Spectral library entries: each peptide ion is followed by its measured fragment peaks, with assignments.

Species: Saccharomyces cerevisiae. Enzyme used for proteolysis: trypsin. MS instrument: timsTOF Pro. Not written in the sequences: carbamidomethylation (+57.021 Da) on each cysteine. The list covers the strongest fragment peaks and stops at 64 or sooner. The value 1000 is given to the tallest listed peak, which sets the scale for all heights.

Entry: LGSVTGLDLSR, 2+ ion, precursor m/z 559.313
203.105 | 36 / 254.987 | 15 / 258.144 | 59 b3 / 288.154 | 16 internal SVT / 294.204 | 24 / 296.158 | 19 /
311.207 | 147 / 317.154 | 20 / 327.165 | 31 / 329.220 | 111 / 331.195 | 21 / 339.200 | 38 b4-H2O /
345.127 | 20 / 351.166 | 16 / 364.195 | 19 / 375.232 | 27 y3 / 385.216 | 17 / 385.238 | 15 /
387.190 | 17 / 411.222 | 15 / 419.133 | 19 / 423.220 | 21 / 423.240 | 21 / 430.745 | 20 y8(2+) /
433.221 | 15 / 437.717 | 20 / 440.255 | 29 b5-H2O / 459.234 | 19 / 459.255 | 15 / 465.254 | 52 y9-H2O(2+) /
473.236 | 15 y4-NH3 / 485.232 | 33 / 490.260 | 93 y4 / 493.238 | 35 / 501.231 | 21 / 502.243 | 32 /
509.775 | 22 / 511.269 | 18 / 526.766 | 19 / 528.296 | 20 / 537.220 | 18 / 550.312 | 20 precursor-H2O(2+) /
550.802 | 41 precursor-NH3(2+) / 580.184 | 15 / 603.336 | 68 y5 / 610.361 | 18 b7-H2O / 628.365 | 15 b7 / 660.362 | 644 y6 /
660.446 | 18 / 679.259 | 20 / 686.350 | 22 / 743.397 | 28 b8 / 760.392 | 15 / 761.411 | 1000 y7 /
814.323 | 16 / 860.477 | 114 y8 / 916.442 | 89 / 930.484 | 17 y9-NH3 / 947.518 | 23 y9 / 949.515 | 31 /
1004.531 | 134 y10 / 1005.519 | 44 / 1015.479 | 15 / 1117.609 | 136 precursor
Certainty: 0.99

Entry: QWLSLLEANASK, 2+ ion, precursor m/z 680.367
216.130 | 16 / 234.145 | 17 y2 / 270.124 | 87 / 274.068 | 25 / 287.137 | 17 / 287.152 | 120 a2 /
297.136 | 29 b2-H2O / 298.108 | 24 / 298.118 | 45 b2-NH3 / 305.177 | 21 y3 / 315.147 | 114 b2 / 316.146 | 59 /
325.149 | 17 / 343.156 | 21 / 364.171 | 15 / 366.699 | 17 y7(2+) / 383.210 | 16 / 402.196 | 17 y4-NH3 /
410.223 | 19 b3-H2O / 411.203 | 89 b3-NH3 / 419.227 | 44 y4 / 428.212 | 16 internal LEAN / 428.227 | 80 b3 / 445.290 | 15 /
456.241 | 19 / 467.260 | 16 / 470.242 | 29 / 480.225 | 96 / 490.261 | 134 y5 / 497.251 | 32 b4-H2O /
498.236 | 120 b4-NH3 / 515.256 | 33 b4 / 517.311 | 57 / 548.290 | 22 / 565.313 | 15 / 566.310 | 28 /
592.312 | 25 / 593.303 | 78 / 594.308 | 86 / 607.621 | 17 / 610.332 | 32 b5-H2O / 611.316 | 27 b5-NH3 /
612.341 | 20 / 616.329 | 32 y11(2+) / 616.842 | 29 / 619.303 | 221 y6 / 628.328 | 19 / 662.835 | 19 /
671.322 | 22 / 672.654 | 15 / 682.396 | 18 / 723.405 | 42 b6-H2O / 732.384 | 424 y7 / 742.428 | 16 /
845.448 | 22 / 845.472 | 117 y8 / 846.462 | 17 / 914.479 | 32 / 914.501 | 22 y9-H2O / 932.496 | 308 y9 /
1045.586 | 160 y10 / 1323.696 | 70 / 1341.713 | 1000 / 1359.725 | 163 precursor
Certainty: 0.99